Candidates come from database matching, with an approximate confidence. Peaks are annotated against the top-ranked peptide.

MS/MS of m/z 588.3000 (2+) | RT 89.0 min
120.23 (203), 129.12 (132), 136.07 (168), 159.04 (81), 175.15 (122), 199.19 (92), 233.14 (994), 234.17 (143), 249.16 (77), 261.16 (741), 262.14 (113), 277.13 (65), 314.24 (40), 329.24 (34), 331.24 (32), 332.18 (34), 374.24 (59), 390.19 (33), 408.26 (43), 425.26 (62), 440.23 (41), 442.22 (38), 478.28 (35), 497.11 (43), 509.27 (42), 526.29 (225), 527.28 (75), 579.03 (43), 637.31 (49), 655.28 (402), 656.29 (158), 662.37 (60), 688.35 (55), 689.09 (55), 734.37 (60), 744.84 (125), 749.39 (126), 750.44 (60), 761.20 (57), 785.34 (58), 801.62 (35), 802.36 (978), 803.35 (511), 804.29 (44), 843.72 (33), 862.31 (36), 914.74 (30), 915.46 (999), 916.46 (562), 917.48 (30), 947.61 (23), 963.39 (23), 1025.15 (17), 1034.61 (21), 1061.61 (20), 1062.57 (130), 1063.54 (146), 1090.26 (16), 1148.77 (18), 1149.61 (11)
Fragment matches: 120.23 immonium F; 175.15 y1; 233.14 a2; 261.16 b2; 374.24 b3; 408.26 y3-NH3; 425.26 y3; 509.27 y4-NH3; 526.29 y4; 527.28 y4 isotope; 637.31 y5-H2O; 655.28 y5; 656.29 y5 isotope; 734.37 b6-NH3; 785.34 y6-NH3; 802.36 y6; 803.35 y6 isotope; 915.46 y7; 916.46 y7 isotope; 1062.57 y8
Match: LFIFETFCR
Assignment confidence: very strong, 99%
Molecular formula: C57H82N12O13S
Calculated monoisotopic mass: 1174.5845 Da
Organism: Mus musculus

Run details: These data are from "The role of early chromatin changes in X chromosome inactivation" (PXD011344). The sample analysed here came from Mus musculus. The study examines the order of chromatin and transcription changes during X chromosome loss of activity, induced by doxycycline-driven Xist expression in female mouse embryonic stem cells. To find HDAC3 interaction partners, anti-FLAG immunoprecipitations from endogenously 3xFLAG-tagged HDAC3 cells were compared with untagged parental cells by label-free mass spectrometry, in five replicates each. Sample details: strain: TX1072 female embryonic stem cell line or derived clone; material: embryonic stem cell nuclear extract; extract: anti-FLAG immunoprecipitation, on-bead digest. Proteolytic enzyme: trypsin. Precursors were fragmented using HCD; instrument: Orbitrap Fusion. Low-resolution MS/MS; allow 0.5 m/z on fragment masses.